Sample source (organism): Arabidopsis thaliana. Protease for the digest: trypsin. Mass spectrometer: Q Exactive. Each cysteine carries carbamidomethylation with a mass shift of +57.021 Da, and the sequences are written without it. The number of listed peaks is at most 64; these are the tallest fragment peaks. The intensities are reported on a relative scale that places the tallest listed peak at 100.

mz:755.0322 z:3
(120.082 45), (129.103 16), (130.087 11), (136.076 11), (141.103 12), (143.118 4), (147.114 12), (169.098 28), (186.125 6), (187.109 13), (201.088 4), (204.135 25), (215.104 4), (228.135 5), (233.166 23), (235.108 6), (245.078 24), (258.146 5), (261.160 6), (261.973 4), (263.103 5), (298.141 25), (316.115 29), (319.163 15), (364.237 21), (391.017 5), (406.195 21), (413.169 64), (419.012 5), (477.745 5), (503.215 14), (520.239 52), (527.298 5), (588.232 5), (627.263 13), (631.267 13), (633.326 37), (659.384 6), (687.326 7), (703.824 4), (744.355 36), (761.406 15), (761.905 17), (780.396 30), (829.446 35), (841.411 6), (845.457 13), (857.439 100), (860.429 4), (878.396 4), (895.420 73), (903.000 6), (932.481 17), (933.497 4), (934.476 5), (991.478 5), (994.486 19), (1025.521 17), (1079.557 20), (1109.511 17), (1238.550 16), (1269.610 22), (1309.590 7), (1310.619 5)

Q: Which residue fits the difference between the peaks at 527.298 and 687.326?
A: Observed 160.028, residue mass 160.031, matched to cysteine (C) with carbamidomethylation.

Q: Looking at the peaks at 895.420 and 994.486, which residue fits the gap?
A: Observed difference: 99.066. Matching residue: valine (V). Residue mass: 99.068.

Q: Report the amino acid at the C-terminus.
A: The residue is lysine (K).

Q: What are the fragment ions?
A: y1 +K at 147.114, y2 +G at 204.135, y3 +D at 319.163, y4 +S at 406.195, y5 +N at 520.239, y6 +I at 633.326, y7 +F at 780.396, y8 +D at 895.420, y9 +V at 994.486, y10 +D at 1109.511, y11 +E at 1238.550, y12 +A at 1309.590, y13^2 +P at 703.824, b3 +LLH at 364.237, b4 +Y at 527.298, b5 +C at 687.326, b6 +G at 744.355, b7 +L at 857.439, b8^2 +P at 477.745, b9 +A at 1025.521, b11 +ED at 1269.610, y1-H2O at 129.103, y1-NH3 at 130.087, y2-H2O at 186.125, y2-NH3 at 187.109, y5-NH3 at 503.215, y8-NH3 at 878.396, a7 at 829.446, internal-PA-CO at 141.103, internal-PA at 169.098, internal-AE at 201.088, internal-DV at 215.104, internal-IN at 228.135, internal-FI-CO at 233.166, internal-DF-CO at 235.108, internal-ED at 245.078, internal-FI at 261.160, internal-DF at 263.103, internal-PAE at 298.141, internal-AED at 316.115, internal-PAED at 413.169, internal-PAEDVD at 627.263, imm F at 120.082, imm Y at 136.076

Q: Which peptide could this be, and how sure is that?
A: LLHYCGLPAEDVDFINSDGK (prob. 0.99)

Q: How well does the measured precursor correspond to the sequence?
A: The mass error is +5.3 ppm, as the calculated m/z is 755.0282.

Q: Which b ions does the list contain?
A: b3, b4, b5, b6, b7, b8, b9 and b11.

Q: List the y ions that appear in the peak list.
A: y1, y2, y3, y4, y5, y6, y7, y8, y9, y10, y11, y12 and y13.